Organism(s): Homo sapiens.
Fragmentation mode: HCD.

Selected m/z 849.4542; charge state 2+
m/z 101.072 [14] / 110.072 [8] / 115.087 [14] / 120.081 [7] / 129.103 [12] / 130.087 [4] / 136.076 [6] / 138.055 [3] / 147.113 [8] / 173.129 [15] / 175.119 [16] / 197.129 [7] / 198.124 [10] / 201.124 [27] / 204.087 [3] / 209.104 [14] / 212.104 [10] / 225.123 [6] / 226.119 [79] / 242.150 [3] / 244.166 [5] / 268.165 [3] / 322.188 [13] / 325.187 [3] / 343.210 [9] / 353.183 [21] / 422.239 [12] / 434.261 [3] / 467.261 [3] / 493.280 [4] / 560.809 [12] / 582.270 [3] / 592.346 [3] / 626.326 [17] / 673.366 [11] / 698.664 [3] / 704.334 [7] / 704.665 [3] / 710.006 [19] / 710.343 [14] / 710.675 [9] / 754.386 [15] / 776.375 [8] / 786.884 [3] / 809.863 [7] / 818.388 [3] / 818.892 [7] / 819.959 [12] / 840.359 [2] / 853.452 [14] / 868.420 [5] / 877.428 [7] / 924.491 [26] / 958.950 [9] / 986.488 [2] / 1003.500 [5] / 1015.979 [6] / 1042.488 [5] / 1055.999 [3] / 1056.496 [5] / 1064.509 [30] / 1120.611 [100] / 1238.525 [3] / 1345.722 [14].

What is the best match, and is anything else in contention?
1) [Gln->pyro-Glu]-QLQPQPVAVQGPEPAR	99%

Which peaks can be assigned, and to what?
- 1120.61: y11+
- 924.49: y9+
- 353.18: b3+
- 626.33: y6+
- 175.12: y1+
- 754.39: y7+
- 1345.72: y13+
- 853.45: y8+
- 101.07: immonium Q
- 560.81: y11++
- 422.24: int PQPV
- 673.37: y13++
- 343.21: y3+
- 197.13: a2+
- 225.12: b2+
- 493.28: int PQPVA
- 325.19: a3+
- 467.26: int LQPQ
- 592.35: int PQPVAV
- 268.17: int PVA

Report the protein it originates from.
Putative divalent cation/proton antiporter TMEM165 (TMEM165, Q9HC07), residues 52 to 67.

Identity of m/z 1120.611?
Ion: y11+. m/z: 1120.611. Corresponds to the last 11 residues (PVAVQGPEPAR), charge 1+.

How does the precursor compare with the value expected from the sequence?
m/z calculated: 849.4521. Resulting error: +2.5 ppm.